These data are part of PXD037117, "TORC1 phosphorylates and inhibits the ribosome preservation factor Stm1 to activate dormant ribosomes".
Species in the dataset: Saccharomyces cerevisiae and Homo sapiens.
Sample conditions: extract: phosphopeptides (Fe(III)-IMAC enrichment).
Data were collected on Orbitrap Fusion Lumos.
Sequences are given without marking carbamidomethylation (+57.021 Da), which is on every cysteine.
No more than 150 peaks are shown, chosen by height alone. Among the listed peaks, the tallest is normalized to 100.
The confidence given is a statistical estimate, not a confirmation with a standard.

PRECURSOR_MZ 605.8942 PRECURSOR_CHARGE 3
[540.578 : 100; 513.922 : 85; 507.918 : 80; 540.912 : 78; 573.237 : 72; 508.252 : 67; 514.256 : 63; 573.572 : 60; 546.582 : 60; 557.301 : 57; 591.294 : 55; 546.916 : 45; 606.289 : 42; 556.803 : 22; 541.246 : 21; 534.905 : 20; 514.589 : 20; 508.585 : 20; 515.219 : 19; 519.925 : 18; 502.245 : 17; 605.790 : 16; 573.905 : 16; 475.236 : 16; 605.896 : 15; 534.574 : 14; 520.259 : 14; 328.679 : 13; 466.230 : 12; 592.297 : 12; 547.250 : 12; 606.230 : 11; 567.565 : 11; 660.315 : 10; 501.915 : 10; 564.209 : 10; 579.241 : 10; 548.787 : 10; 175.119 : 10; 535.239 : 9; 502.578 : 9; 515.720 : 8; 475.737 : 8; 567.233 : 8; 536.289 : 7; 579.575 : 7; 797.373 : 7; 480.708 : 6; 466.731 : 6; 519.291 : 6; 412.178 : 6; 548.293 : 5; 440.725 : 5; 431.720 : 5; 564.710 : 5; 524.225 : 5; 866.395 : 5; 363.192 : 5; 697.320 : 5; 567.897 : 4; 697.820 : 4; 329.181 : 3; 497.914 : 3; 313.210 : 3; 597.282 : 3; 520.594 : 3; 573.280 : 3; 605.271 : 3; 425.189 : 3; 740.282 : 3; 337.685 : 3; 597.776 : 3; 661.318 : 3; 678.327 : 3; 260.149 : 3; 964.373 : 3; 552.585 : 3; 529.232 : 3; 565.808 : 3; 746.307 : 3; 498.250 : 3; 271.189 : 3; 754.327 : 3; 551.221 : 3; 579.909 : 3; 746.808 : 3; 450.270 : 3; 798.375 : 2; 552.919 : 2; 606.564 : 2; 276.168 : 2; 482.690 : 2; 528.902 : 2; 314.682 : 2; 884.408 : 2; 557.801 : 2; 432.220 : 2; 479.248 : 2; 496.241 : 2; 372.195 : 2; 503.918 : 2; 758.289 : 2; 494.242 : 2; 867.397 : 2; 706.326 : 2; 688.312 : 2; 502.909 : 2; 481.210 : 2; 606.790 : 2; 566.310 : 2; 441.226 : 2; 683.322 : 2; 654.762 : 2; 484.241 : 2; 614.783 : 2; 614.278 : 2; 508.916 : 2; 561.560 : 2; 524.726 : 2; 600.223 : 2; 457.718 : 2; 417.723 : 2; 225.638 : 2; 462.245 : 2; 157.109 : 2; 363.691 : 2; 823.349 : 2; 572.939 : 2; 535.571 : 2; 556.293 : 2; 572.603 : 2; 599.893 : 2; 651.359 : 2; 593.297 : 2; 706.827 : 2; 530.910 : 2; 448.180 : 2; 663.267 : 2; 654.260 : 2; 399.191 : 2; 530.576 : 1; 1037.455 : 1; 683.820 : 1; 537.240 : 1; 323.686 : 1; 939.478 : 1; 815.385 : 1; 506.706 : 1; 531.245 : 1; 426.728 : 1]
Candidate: RRHS(+79.97)HS(+79.97)HS(+79.97)PMSTR - 0.99
Modifications: phosphorylation on S4, phosphorylation on S6 and phosphorylation on S8; Explained intensity: 24%; Backbone bonds with an ion: 9 of 12; Precursor neutral mass: 1814.661 Da
Peaks accounted for: y1 at 175.119, y2 at 276.168, y4 at 494.242, y5 at 591.294, y6 at 758.289, y7++ at 448.180, b2 at 313.210, b2++ at 157.109, b3 at 450.270, b3++ at 225.638, b5 at 754.327, y5-H2O at 573.280, y6-H3PO4 at 660.315, y6-H2O at 740.282, y7-H3PO4 at 797.373, y7-H3PO4++ at 399.191, y8-H3PO4 at 964.373, y8-H3PO4++ at 482.690, y9-H3PO4++ at 551.221, b4-H3PO4 at 519.291, b4-H3PO4++ at 260.149, b5-H3PO4++ at 328.679, b6-H3PO4 at 823.349, b6-H3PO4++ at 412.178, b7-H3PO4++ at 480.708, b8-H3PO4++ at 564.209, parent-H3PO4+++ at 573.237, parent-H2O+++ at 599.893, parent+++ at 605.896, b5-H3PO4++ isotope at 329.181, b7-H3PO4++ isotope at 481.210, b8-H3PO4++ isotope at 564.710, parent-H3PO4+++ isotope at 573.572, parent-H3PO4+++ 2nd isotope at 573.905, y5 isotope at 592.297, y5 2nd isotope at 593.297, parent-H2O+++ isotope at 600.223, parent+++ isotope at 606.230, parent+++ 2nd isotope at 606.564, y6-H3PO4 isotope at 661.318, y7-H3PO4 isotope at 798.375